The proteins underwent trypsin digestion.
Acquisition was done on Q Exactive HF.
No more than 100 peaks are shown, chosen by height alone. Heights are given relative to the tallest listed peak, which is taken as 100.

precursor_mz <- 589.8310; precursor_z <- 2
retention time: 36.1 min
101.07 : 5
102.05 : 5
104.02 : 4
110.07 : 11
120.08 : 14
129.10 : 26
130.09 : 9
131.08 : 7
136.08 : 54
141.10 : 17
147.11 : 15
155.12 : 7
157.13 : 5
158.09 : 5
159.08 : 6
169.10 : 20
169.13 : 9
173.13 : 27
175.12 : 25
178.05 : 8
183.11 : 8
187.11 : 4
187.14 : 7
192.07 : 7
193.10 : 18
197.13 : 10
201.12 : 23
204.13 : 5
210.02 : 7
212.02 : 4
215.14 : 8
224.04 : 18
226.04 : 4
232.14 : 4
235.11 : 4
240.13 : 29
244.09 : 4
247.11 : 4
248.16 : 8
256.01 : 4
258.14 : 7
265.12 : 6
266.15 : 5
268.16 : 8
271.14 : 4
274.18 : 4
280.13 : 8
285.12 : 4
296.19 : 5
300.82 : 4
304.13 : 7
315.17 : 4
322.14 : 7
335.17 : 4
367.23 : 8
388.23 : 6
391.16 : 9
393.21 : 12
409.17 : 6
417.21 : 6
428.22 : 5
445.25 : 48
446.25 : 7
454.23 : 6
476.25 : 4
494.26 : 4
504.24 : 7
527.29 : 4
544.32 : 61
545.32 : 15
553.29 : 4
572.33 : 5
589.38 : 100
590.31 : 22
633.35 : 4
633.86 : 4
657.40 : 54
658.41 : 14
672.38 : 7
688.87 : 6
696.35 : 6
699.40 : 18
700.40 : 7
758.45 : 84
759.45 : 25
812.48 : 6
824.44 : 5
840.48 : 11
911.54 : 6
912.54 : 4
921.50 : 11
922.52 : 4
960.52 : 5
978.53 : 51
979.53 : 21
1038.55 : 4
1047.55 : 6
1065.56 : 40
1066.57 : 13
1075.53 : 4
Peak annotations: 175.12: y1, 274.18: y2, 388.23: y3, 445.25: y4, 544.32: y5, 657.40: y6, 758.45: y7, 978.53: y9, 1065.56: y10, 201.12: b2, 258.14: b3, 158.09: y1-NH3, 428.22: y4-NH3, 527.29: y5-NH3, 960.52: y9-H2O, 1047.55: y10-H2O, 183.11: b2-H2O, 240.13: b3-H2O, 504.24: b5-H2O, 173.13: a2, 187.14: internal-TL-CO, 197.13: internal-TL-H2O, 215.14: internal-TL, 247.11: internal-YT-H2O, 265.12: internal-YT, 271.14: internal-VGN, 304.13: internal-GYT-H2O, 322.14: internal-GYT, 409.17: internal-SGYT, 136.08: immonium Y, 446.25: y4 M+1, 545.32: y5 M+1, 658.41: y6 M+1, 759.45: y7 M+1, 979.53: y9 M+1, 1066.57: y10 M+1
Assignment: LSGYTLVGNVR
Confidence: near certain, 99%
Close rivals: n/a
Mods: none
Molecular formula: C52H87N15O16
Theoretical neutral mass: 1177.6455 Da
Mass error: +1.6 ppm
Intensity explained: 55%
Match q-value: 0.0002
Observed mass: 1177.647 Da
Probably co-isolated: APVVIPAGVEVK, 2+, precursor 589.86. Ions: 147.11: y1, 169.10: b2, 268.16: b3, 367.23: b4, 699.40: y7, 812.48: y8